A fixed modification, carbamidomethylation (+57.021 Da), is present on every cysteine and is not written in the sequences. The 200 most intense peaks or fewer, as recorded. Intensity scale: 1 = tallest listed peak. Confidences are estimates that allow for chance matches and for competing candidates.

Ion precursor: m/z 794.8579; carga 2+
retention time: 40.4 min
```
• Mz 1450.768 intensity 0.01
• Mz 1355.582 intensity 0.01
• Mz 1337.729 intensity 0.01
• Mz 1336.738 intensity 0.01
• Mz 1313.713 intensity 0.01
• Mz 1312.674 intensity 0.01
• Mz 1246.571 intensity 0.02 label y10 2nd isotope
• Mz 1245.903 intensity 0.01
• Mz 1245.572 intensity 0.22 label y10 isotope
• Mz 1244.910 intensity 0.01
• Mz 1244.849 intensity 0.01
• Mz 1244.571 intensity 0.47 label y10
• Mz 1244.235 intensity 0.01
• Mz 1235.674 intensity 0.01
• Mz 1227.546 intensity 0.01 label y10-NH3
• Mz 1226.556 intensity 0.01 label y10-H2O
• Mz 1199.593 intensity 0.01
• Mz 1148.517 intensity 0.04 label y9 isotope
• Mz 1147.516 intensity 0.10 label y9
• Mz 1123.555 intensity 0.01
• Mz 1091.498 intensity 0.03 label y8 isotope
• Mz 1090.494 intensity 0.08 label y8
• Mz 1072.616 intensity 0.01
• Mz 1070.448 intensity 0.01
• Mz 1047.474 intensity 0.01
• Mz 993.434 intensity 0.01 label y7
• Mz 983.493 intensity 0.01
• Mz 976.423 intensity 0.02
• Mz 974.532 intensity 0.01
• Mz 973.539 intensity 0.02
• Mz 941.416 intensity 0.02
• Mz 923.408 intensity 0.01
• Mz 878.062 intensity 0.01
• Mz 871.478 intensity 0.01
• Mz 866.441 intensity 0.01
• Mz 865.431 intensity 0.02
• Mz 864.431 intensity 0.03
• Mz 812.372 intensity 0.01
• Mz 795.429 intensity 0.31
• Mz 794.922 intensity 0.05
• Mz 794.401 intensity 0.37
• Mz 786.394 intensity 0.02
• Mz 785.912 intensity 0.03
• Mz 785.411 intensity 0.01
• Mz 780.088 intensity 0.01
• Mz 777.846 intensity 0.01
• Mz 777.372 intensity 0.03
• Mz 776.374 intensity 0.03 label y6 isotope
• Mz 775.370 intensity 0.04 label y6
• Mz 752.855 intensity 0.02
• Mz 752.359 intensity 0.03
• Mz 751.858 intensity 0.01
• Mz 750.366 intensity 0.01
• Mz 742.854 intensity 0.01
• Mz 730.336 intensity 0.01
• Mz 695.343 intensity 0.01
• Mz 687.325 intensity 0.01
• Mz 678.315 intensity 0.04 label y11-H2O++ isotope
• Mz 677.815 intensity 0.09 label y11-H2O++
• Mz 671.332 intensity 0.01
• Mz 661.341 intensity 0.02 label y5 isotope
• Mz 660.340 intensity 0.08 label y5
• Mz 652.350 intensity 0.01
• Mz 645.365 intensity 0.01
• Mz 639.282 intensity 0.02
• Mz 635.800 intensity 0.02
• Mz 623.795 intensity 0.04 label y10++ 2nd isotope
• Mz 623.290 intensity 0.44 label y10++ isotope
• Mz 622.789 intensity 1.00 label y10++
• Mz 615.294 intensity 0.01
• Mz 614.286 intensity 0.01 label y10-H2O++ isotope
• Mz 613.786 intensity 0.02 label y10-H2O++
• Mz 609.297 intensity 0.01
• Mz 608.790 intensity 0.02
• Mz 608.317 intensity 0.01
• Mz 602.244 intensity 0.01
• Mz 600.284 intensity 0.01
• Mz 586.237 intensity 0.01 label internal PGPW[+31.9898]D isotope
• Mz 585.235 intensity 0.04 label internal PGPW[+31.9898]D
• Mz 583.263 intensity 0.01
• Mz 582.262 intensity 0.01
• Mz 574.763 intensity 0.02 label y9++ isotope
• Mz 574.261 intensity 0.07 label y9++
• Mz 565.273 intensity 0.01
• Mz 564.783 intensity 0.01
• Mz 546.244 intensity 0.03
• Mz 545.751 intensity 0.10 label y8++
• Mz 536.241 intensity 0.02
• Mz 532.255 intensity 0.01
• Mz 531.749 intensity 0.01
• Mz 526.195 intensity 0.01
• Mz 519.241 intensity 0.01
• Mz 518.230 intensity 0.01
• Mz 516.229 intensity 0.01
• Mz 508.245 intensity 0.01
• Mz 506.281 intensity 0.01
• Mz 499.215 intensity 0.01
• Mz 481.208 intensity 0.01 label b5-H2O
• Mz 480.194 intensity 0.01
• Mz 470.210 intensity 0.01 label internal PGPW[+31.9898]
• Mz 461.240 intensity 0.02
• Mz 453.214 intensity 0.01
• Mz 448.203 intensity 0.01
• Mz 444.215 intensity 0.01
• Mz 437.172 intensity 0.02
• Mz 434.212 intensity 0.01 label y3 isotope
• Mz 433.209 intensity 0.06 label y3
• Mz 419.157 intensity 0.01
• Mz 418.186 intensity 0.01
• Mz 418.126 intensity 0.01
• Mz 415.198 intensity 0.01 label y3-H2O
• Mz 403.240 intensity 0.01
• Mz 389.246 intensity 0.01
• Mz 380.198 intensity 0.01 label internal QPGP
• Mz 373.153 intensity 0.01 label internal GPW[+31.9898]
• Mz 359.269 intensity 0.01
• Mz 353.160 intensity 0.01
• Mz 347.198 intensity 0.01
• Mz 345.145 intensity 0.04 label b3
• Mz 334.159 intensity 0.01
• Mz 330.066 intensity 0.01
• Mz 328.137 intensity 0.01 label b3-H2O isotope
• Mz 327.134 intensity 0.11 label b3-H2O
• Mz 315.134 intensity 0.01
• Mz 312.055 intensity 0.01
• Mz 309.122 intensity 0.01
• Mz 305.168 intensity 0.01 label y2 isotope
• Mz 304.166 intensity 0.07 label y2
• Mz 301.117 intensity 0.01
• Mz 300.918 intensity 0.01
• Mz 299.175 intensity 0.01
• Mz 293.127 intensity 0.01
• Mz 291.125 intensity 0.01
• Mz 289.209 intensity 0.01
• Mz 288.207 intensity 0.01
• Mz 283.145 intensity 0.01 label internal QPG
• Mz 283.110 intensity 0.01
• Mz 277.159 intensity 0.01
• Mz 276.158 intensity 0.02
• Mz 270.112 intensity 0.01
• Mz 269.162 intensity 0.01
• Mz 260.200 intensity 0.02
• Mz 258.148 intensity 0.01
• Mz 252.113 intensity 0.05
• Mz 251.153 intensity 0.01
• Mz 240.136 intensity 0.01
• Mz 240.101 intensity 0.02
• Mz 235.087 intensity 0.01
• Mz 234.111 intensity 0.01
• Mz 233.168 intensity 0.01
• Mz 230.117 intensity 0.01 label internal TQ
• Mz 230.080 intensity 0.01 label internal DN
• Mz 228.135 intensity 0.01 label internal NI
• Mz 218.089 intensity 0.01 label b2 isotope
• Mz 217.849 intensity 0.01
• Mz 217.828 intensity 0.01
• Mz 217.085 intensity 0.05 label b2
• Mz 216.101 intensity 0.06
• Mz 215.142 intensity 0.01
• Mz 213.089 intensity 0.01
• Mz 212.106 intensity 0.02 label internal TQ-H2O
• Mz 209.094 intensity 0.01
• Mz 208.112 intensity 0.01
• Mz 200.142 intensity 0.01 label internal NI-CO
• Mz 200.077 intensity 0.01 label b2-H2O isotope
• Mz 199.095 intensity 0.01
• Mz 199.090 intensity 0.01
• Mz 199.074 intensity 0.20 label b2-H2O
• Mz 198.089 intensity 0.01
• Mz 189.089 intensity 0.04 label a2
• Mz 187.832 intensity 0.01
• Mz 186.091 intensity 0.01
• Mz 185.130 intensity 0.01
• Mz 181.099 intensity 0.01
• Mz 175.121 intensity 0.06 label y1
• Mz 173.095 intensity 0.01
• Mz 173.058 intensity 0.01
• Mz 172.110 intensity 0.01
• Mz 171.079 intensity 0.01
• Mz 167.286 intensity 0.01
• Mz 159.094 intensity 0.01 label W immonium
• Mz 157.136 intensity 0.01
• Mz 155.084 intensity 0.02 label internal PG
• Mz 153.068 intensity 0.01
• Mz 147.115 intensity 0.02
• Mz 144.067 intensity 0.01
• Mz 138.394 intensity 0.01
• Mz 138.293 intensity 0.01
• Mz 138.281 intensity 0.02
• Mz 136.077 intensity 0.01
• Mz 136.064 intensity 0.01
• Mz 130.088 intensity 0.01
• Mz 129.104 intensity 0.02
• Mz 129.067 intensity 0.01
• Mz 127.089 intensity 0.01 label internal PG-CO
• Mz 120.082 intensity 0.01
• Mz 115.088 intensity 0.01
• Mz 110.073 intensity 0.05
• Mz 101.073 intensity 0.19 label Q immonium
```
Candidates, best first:
1. DTQPGPW[+31.9898]DNIEER (confidence 90%)
PTMs: dioxidation on W7 | Molecular formula: C66H97N19O27 | Theoretical neutral mass: 1587.6801 Da | Mass error: +13.3 ppm | Bonds covered: 10 of 12 | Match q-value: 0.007 | Measured neutral mass: 1587.701 Da

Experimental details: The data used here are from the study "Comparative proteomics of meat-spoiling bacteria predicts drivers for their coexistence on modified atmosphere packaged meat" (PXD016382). The sample: material: bacterial cells; medium: meat simulation medium; time: exponential growth phase. The digesting enzyme was trypsin. Spectra were recorded on Q Exactive HF-X using HCD fragmentation.